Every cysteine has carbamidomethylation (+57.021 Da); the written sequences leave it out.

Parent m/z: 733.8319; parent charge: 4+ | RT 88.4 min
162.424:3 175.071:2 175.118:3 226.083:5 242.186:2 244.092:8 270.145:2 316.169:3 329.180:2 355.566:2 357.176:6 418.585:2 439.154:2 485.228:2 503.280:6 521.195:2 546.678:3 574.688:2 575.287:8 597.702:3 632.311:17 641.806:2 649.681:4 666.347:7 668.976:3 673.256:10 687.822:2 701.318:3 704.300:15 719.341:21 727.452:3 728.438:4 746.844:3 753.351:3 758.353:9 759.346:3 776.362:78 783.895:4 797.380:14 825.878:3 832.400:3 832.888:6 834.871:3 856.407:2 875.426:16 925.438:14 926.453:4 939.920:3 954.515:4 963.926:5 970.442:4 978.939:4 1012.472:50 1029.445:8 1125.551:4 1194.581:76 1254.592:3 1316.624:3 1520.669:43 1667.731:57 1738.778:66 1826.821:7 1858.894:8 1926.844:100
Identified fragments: 175.118 = y1 +R, 575.287 = y5, 632.311 = y6 +G, 719.341 = y7 +S, 776.362 = y8 +G, 875.426 = y9 +V, 673.256 = b6, 704.300 = b13^2+, 1520.669 = b14 +I, 1667.731 = b15 +F, 1738.778 = b16 +A, 1926.844 = b18 +MG, 963.926 = b18^2+, 1029.445 = b19^2+ +M, 758.353 = y8-H2O, 759.346 = y8-NH3, 439.154 = int(HDAD)
Shortlist:
#1 FSHDADPEVSHNAIFAMGMVGSGTNNAR [0.90]
Calculated mass: 2931.3028 Da
Matched intensity: 60%
Protein match: 26S proteasome non-ATPase regulatory subunit 2 (LOC113114687, A0A6P6QYB4)
Neutral mass: 2931.298 Da
Residues whose order the peaks leave open: F1-D6, P7-A13, M17-G18, T24-A27

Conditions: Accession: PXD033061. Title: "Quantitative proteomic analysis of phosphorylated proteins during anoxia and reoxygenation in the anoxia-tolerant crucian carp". Organism(s): Carassius carassius. Sample conditions: material: brain; extract: phosphopeptides (TiO2 enrichment). Proteins were digested with trypsin. What were the spectra measured on? Q Exactive.